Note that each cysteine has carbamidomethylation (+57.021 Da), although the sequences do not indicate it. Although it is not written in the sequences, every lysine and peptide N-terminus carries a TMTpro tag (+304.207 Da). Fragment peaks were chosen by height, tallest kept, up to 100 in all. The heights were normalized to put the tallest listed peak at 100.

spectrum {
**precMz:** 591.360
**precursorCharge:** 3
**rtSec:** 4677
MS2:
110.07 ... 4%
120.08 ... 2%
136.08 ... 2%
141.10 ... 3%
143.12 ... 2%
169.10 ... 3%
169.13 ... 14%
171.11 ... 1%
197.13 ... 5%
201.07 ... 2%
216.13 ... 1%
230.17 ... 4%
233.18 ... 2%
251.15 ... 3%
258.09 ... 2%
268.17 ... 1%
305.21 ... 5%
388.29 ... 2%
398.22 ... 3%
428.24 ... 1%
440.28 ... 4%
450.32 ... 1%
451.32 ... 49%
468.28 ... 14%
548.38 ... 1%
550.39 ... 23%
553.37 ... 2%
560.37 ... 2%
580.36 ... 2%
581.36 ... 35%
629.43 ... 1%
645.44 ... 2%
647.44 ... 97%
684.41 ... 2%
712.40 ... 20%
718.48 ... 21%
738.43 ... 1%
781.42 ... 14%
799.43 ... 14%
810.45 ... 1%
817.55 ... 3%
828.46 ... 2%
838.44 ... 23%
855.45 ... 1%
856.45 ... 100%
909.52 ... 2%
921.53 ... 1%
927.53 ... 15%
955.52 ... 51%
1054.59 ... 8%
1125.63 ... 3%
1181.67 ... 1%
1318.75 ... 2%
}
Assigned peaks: 136.08 imm(Y), 141.10 int(AP-CO), 143.12 int(VA-CO), 169.10 int(AP), 169.13 int(PV-CO), 171.11 int(VA), 197.13 int(PV), 268.17 int(VAP), 305.21 intact tag, 440.28 a1, 451.32 y1, 468.28 b1, 550.39 y2, 553.37 a2, 581.36 b2, 629.43 y3-H2O, 647.44 y3, 684.41 a3, 712.40 b3, 718.48 y4, 781.42 b4-H2O, 799.43 b4, 817.55 y5, 828.46 a5, 838.44 b5-H2O, 856.45 b5, 927.53 a6, 955.52 b6, 1054.59 b7, 1125.63 b8
Sequences that fit:
* YLMSGVVAPVK, 99%
Mods: only the fixed ones | Calculated mass: 1771.0563 Da | Intensity explained: 92% | Backbone bonds with an ion: 10 of 10 | Source protein: Non-lysosomal glucosylceramidase (Gba2, Q5M868) | Protein's organism: Rattus norvegicus | Order not shown by the fragments: none

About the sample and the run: The sample under study is from Rattus norvegicus. Sample details: material: hippocampus; time: young adult (8 weeks old at start); tmt mix: ethanol gavage and water gavage rats; fraction: 21. Digestion enzyme: trypsin. The data come from Q Exactive HF.